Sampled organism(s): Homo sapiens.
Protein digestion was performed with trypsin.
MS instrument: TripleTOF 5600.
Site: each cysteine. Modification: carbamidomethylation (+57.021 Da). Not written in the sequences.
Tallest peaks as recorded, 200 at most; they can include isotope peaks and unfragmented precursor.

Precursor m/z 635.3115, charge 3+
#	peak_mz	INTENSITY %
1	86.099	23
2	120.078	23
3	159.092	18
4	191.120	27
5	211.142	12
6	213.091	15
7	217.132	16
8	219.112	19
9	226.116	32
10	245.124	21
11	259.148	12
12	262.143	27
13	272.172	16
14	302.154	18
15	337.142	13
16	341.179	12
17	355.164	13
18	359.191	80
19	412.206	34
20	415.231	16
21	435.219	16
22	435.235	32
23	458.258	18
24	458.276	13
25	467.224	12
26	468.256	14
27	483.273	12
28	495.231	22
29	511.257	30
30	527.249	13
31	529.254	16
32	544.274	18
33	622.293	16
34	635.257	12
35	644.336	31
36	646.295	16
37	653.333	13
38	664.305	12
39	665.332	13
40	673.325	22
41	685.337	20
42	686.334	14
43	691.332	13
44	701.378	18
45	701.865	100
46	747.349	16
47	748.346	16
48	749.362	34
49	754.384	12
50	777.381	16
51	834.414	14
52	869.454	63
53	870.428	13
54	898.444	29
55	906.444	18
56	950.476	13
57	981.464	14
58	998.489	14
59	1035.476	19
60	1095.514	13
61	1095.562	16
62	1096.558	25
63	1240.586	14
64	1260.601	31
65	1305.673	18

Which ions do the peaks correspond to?
immonium L/I = 86.10 | immonium F = 120.08 | immonium W = 159.09 | a2 = 191.12 | b2 = 219.11 | internal-PQ = 226.12 | y2 = 262.14 | y3-H2O = 341.18 | y3 = 359.19 | internal-PFGL = 415.23 | y7++ = 435.24 | y4 = 458.26 | internal-PFGLE = 544.27 | y5 = 644.34 | b7-H2O = 646.30 | b7 = 664.31 | y6-H2O = 754.38 | b8 = 777.38 | y15-H2O++ = 834.41 | y7 = 869.45 | b9 = 906.44 | y8-NH3 = 981.46 | y8 = 998.49 | b10 = 1035.48 | b12 = 1260.60

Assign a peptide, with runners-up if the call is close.
AFGSPFGLEEPQWVPDK
P(correct): 90%

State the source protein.
Zinc finger FYVE domain-containing protein 21 (ZFYVE21, Q9BQ24), residues 29 to 45.

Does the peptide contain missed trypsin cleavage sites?
Zero missed sites.